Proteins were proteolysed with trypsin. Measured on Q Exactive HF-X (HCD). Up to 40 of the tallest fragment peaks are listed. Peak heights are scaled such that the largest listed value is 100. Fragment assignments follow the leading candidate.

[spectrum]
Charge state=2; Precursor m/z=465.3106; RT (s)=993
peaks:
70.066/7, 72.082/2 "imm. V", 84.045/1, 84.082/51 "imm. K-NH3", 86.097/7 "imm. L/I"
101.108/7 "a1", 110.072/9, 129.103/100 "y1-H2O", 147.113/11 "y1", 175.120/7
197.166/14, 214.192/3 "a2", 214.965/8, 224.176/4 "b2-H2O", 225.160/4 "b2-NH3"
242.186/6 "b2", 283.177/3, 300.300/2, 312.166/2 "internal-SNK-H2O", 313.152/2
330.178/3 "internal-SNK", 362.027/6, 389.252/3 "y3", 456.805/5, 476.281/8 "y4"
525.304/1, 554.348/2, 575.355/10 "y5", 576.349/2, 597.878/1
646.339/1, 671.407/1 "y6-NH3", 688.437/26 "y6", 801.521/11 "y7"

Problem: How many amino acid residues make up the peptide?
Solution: Length: 8 residues.

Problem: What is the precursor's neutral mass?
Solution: Neutral mass = 2 × (m/z − 1.00728) = 928.607 Da.

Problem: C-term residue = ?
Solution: Lysine (K)

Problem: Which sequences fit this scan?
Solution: KIIVSNKK
Confidence in the match: 99%

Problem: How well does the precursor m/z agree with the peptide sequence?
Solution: From the calculated m/z, 465.3108, an error of -0.3 ppm follows.

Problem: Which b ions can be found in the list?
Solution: b2.

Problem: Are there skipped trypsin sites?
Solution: 2, on the C-terminal side of K1 and K7.